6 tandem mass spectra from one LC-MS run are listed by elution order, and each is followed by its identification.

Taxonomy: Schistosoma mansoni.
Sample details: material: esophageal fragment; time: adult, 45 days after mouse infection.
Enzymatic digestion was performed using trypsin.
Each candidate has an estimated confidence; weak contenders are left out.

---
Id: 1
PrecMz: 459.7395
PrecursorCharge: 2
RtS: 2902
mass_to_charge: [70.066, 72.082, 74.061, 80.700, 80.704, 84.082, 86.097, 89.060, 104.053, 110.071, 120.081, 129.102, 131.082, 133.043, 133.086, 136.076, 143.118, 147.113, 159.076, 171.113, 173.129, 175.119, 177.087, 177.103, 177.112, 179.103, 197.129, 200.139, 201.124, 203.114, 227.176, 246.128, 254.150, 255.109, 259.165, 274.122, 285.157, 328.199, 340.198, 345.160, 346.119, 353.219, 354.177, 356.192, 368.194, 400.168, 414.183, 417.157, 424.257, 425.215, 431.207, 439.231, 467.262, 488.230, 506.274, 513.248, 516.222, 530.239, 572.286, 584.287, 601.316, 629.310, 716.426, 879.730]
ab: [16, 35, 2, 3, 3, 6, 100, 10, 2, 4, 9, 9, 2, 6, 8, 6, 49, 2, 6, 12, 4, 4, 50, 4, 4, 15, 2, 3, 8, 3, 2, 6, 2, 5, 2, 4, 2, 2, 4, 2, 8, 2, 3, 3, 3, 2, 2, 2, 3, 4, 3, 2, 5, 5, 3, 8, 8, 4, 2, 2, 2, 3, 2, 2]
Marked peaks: imm. L/I at 86.097; y2 at 177.087; a2 at 143.118; imm. V at 72.082; b2 at 171.113; b6 at 516.222; int(GGAC[Carbamidomethyl]) at 346.119; int(LS) at 201.124; imm. C(cam) at 133.043; y2-H2O at 159.076; int(C[Carbamidomethyl]I-CO) at 246.128; a6 at 488.230; int(C[Carbamidomethyl]I) at 274.122; int(LS-CO) at 173.129; a3 at 200.139; b5 at 356.192; b7 at 629.310; a5 at 328.199; int(AC[Carbamidomethyl]I) at 345.160; b4 at 285.157; a7 at 601.316; int(IL) at 227.176
First choice: AVGGAC[Carbamidomethyl]ILSA (0.99)
Elemental formula: C38H67N11O13S | Error: +0.4 ppm | Cleavages seen: 6 of 9 | Precursor neutral mass: 917.464 Da

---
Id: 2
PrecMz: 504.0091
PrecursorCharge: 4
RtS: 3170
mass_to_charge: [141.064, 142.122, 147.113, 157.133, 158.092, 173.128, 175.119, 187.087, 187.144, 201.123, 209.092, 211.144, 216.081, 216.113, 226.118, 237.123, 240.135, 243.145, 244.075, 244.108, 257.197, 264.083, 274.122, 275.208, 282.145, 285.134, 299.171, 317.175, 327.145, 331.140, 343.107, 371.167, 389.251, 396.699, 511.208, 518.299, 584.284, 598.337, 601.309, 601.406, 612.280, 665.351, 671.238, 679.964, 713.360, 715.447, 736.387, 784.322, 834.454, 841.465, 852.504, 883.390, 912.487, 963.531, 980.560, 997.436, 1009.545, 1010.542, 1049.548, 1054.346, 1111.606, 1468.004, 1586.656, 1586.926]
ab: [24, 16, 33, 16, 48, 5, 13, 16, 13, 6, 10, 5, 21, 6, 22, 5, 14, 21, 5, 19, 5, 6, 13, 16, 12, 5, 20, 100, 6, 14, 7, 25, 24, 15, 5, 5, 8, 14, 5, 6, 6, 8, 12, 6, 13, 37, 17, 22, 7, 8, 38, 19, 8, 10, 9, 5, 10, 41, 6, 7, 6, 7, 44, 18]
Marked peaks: a2 at 158.092; y7 at 852.504; y6 at 715.447; y1 at 147.113; y3 at 389.251; b3 at 299.171; y2 at 275.208; int(SGW) at 331.140; b3-NH3 at 282.145; y8-NH3 at 963.531; y8 at 980.560; y9 at 1111.606; b6-NH3 at 612.280; y5 at 601.406; y2-H2O at 257.197; int(MQHN) at 511.208
First choice: NALSGWLC[Carbamidomethyl]MQHNLVNKK (0.99)
Elemental formula: C87H141N27O24S2 | Error: -0.6 ppm | Cleavages seen: 9 of 16 | Precursor neutral mass: 2012.007 Da

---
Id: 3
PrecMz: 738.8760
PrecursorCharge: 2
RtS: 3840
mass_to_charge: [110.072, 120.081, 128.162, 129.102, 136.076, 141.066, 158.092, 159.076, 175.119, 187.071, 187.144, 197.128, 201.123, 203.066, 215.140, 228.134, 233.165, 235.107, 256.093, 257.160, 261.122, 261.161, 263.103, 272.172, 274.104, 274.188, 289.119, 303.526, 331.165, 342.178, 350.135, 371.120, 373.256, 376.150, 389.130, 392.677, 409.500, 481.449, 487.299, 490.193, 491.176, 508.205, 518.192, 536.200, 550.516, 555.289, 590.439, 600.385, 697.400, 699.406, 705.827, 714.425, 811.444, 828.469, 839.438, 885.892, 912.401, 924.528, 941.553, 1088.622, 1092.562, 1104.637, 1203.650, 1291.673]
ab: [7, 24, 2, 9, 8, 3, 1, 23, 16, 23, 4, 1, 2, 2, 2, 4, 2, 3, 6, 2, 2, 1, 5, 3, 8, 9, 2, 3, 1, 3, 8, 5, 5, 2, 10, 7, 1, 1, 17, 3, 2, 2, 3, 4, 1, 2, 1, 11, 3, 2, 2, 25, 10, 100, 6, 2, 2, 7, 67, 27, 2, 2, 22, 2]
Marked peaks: y7 at 828.469; y8 at 941.553; y9 at 1088.622; y6 at 714.425; imm. F at 120.081; b2 at 187.071; a2 at 159.076; y10 at 1203.650; y4 at 487.299; y1 at 175.119; y5 at 600.385; b4 at 389.130; y7-NH3 at 811.444; y2 at 274.188; b3 at 274.104; int(SDF) at 350.135; y8-NH3 at 924.528; b3-H2O at 256.093; y3 at 373.256; int(DF) at 263.103; b4-H2O at 371.120; b5 at 536.200; int(IN) at 228.134; y6-NH3 at 697.400; int(INN) at 342.178; int(DF-CO) at 235.107; b5-H2O at 518.192; int(SD) at 203.066; int(FI-CO) at 233.165; a5 at 508.205; y2-NH3 at 257.160; int(FI) at 261.161; y1-NH3 at 158.092
First choice: DASDFINNLNVVR (0.99)
Elemental formula: C63H101N19O22 | Error: +0.4 ppm | Cleavages seen: 11 of 12 | Precursor neutral mass: 1475.737 Da

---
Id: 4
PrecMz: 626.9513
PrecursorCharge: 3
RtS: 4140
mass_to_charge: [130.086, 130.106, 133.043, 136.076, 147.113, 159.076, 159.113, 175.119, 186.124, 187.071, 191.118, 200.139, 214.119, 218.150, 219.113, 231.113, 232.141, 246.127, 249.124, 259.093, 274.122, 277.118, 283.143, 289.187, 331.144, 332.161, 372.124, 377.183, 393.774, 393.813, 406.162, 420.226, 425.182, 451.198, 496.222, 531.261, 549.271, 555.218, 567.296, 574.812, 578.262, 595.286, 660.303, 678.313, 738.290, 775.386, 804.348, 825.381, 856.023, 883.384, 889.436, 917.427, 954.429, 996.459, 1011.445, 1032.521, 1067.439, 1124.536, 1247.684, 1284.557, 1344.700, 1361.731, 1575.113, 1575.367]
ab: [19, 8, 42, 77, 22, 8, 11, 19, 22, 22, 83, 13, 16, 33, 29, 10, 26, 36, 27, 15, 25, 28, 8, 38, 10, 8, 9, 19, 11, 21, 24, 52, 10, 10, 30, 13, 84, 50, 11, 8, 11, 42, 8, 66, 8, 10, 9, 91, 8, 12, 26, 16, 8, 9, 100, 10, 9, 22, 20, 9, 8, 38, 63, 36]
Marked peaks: y9 at 1011.445; y7 at 825.381; y5 at 549.271; a2 at 191.118; imm. Y at 136.076; y6 at 678.313; y4 at 420.226; b5 at 595.286; imm. C(cam) at 133.043; y3 at 289.187; int(C[Carbamidomethyl]L-CO) at 246.127; y2 at 218.150; b4 at 496.222; b2 at 219.113; int(EF) at 277.118; int(EF-CO) at 249.124; int(C[Carbamidomethyl]L) at 274.122; int(EFE) at 406.162; int(GE) at 187.071; y10 at 1124.536; int(NV-CO) at 186.124; y1 at 147.113; y1-NH3 at 130.086; int(YNV) at 377.183; int(NV) at 214.119; int(EE) at 259.093; y2-H2O at 200.139; y5-H2O at 531.261; a5 at 567.296; b5-NH3 at 578.262; int(FYN) at 425.182; y6-NH3²⁺ at 331.144; y11 at 1284.557; int(GE-CO) at 159.076; y8 at 954.429; y6-H2O at 660.303; b6-NH3 at 738.290
First choice: AFYNVC[Carbamidomethyl]LGEFEEMAAK (0.99)
Elemental formula: C84H123N19O26S2 | Error: -0.4 ppm | Cleavages seen: 13 of 15 | Precursor neutral mass: 1877.832 Da

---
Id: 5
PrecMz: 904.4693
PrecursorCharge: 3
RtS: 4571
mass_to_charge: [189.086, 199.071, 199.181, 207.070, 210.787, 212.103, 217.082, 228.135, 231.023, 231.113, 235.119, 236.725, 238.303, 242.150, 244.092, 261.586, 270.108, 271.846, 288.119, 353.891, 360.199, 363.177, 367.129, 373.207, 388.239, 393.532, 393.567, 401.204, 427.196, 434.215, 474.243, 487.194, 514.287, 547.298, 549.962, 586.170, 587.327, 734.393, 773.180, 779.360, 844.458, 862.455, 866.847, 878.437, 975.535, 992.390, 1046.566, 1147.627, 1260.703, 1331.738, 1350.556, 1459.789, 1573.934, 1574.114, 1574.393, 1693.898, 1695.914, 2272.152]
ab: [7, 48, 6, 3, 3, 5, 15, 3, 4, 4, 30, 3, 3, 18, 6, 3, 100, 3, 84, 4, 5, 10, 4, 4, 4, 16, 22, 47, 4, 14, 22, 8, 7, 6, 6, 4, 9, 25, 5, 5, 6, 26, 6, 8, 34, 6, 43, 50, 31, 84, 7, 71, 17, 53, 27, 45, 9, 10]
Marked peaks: b3-H2O at 270.108; y12 at 1331.738; b3 at 288.119; y13 at 1459.789; y10 at 1147.627; b2-H2O at 199.071; b4 at 401.204; y15 at 1693.898; y9 at 1046.566; y8 at 975.535; y11 at 1260.703; int(PH) at 235.119; y7 at 862.455; y6 at 734.393; y4 at 474.243; int(IQ) at 242.150; b2 at 217.082; int(PHQA) at 434.215; int(PHQ) at 363.177; y5 at 587.327; b5 at 514.287; a2 at 189.086; int(PHQAL) at 547.298; y3 at 360.199; a4 at 373.207; int(LN) at 228.135
First choice: DTALIQFNDPHQALTALQFLNGQR (0.99)
Elemental formula: C120H187N35O37 | Error: +1.2 ppm | Cleavages seen: 16 of 23 | Precursor neutral mass: 2710.386 Da

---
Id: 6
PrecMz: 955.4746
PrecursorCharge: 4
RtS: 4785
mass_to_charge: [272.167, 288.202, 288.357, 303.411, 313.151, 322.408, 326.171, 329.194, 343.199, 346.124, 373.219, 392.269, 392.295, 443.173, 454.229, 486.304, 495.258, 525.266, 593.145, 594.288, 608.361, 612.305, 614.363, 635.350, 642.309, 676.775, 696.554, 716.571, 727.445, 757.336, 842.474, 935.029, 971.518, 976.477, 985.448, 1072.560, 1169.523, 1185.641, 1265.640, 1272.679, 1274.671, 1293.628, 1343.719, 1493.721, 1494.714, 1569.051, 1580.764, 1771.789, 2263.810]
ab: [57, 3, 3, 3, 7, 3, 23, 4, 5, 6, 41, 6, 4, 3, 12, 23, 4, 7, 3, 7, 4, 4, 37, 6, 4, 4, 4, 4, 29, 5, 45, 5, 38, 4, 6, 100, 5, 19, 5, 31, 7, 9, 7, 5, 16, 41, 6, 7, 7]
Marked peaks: y9 at 1072.560; y7 at 842.474; y3 at 373.219; y8 at 971.518; y5 at 614.363; y11 at 1272.679; y6 at 727.445; y4 at 486.304; int(PLD) at 326.171; y10 at 1185.641; int(PLDQ) at 454.229; int(PQS) at 313.151; int(PLDQA) at 525.266; y12 at 1343.719; int(TED) at 346.124; int(QLT) at 343.199; int(PQSSIE) at 642.309; b4 at 443.173
First choice: GC[Carbamidomethyl]PQSSIEDVESVLLDHGVPLDQASLTEDIQLTPR (0.90)
Elemental formula: C162H264N44O60S | Error: +0.3 ppm | Cleavages seen: 11 of 34 | Precursor neutral mass: 3817.869 Da